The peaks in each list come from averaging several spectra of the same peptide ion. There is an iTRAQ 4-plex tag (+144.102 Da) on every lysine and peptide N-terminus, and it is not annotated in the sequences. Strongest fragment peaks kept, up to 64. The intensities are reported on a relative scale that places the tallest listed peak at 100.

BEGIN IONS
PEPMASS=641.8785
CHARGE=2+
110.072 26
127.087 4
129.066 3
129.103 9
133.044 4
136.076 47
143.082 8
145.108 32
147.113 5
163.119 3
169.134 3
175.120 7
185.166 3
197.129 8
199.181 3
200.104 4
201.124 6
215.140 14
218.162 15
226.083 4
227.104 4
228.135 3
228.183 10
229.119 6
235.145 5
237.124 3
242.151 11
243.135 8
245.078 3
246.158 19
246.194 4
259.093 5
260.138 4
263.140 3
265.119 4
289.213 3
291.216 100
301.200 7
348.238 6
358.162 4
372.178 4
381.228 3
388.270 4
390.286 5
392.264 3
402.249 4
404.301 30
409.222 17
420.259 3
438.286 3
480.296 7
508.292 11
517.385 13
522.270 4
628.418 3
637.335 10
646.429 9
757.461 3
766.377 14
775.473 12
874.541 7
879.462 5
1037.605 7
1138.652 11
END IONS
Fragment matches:
136.076 → imm Y
145.108 → tag ion
201.124 → int(VE-CO)
215.140 → int(EL-CO)
218.162 → a1
229.119 → int(VE)
235.145 → int(YV-CO)
243.135 → int(EL)
246.158 → b1
259.093 → int(EE)
263.140 → int(YV)
291.216 → y1
358.162 → int(VEE)
372.178 → int(EEL)
381.228 → a2
404.301 → y2
409.222 → b2
480.296 → a3
508.292 → b3
517.385 → y3
628.418 → y4-H2O
637.335 → b4
646.429 → y4
757.461 → y5-H2O
766.377 → b5
775.473 → y5
874.541 → y6
879.462 → b6
1037.605 → y7
Best match: TYVEELIK
Chance of being right: 0.99
Other possibilities: none found
Modifications: only the fixed ones
Molecular formula: C54[13C]6H99N11[15N]2O17
Intensity explained: 69%
Residues whose order the peaks leave open: none

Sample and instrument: organism=Plasmodium falciparum. Ion dissociation was performed by HCD.